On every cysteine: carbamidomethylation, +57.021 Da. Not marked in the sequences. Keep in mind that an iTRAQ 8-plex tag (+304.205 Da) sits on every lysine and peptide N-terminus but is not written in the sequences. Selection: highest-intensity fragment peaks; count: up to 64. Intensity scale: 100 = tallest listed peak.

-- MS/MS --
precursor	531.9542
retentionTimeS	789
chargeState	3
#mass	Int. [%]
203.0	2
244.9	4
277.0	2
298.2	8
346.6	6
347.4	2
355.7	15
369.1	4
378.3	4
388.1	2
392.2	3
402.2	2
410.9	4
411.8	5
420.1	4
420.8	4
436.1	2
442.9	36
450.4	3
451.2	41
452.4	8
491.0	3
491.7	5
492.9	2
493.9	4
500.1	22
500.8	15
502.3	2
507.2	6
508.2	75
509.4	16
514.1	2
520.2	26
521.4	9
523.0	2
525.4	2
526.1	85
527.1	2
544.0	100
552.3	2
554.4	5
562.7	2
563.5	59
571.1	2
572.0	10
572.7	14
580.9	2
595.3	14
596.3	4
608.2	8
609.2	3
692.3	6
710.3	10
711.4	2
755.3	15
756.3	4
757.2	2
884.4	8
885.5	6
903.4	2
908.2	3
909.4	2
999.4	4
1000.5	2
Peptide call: MATFEDSGK - very strong, 99%
Mods: only the fixed ones | Elemental formula: C55[13C]14H112N16[15N]2O22S | Theoretical neutral mass: 1592.8330 Da | Error: +4.9 ppm | Share of listed intensity explained: 82% | Bond coverage: 8 of 8 | Stretches of unproven order: none
Assignments:
mz,ion
298.2,y3^2+
346.6,y4-H2O^2+
355.7,y4^2+
369.1,b4-H2O^2+
378.3,b4^2+
420.1,y5^2+
436.1,b1
442.9,b5^2+
451.2,y1
452.4,y1 iso1
493.9,y6^2+
500.1,b6^2+
507.2,b2
508.2,y2
509.4,y2 iso1
526.1,precursor-H2O^3+
544.0,b7^2+ or y7^2+
563.5,b8-H2O^2+
572.7,b8^2+
595.3,y3
596.3,y3 iso1
608.2,b3
609.2,b3 iso1
692.3,y4-H2O
710.3,y4
711.4,y4 iso1
755.3,b4
756.3,b4 iso1
884.4,b5
885.5,b5 iso1
999.4,b6
1000.5,b6 iso1

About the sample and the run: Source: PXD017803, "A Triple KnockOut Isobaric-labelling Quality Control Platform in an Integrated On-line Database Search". Sample source (organism): Saccharomyces cerevisiae. enzyme=trypsin. Frag. method: CID. Fragment tolerance: 0.5 m/z.